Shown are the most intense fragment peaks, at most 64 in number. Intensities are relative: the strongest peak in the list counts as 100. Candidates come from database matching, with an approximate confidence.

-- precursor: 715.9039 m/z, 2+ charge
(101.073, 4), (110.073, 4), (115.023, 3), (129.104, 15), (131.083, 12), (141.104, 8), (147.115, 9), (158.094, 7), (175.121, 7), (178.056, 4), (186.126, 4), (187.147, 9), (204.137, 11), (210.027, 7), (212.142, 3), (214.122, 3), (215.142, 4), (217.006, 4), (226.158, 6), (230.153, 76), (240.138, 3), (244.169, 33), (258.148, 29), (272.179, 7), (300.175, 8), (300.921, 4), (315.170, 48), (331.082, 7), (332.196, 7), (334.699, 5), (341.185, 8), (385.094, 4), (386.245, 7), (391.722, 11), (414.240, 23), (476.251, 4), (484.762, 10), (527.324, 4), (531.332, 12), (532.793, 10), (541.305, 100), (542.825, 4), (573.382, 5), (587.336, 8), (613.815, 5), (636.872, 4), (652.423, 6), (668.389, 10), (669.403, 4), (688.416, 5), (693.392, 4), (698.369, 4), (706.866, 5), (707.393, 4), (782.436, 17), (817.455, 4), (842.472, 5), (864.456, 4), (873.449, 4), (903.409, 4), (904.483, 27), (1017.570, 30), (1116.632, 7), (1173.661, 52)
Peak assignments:
101.07  imm(Q)
129.10  y1-H2O
131.08  a1
147.12  y1
186.13  y2-H2O
204.14  y2
230.15  a2
240.14  b2-H2O
258.15  b2
315.17  b3
332.20  y3
386.25  a4
414.24  b4
484.76  b9-H2O++
527.32  b5
541.31  b10-H2O++
573.38  y5
587.34  y11++
636.87  y12++
707.39  precursor-NH3++
817.46  y7
904.48  y8
1017.57  y9
1116.63  y10
1173.66  y11
Peptide call: (cam)-TVGVISEDKIQGK
Assignment confidence: probable
Other possibilities: nothing close
Calculated mass: 1429.7777 Da; Share of listed intensity explained: 66%; Cleavages seen: 10 of 12; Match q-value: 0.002; Source protein: Aldehyde-alcohol dehydrogenase (adhE, A0AB35G039); Protein positions: 106-118; Protein's organism: Leuconostoc gelidum; Residues whose order the peaks leave open: E7-D8, K9-I10

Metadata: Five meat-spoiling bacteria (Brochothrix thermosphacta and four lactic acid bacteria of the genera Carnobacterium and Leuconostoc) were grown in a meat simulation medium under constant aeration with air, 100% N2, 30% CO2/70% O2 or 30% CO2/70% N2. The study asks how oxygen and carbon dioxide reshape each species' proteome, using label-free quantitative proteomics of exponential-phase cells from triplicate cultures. Sample conditions: material: bacterial cells; medium: meat simulation medium; time: exponential growth phase. Digest: trypsin. The instrument in this experiment was Q Exactive HF-X; ions were fragmented by HCD.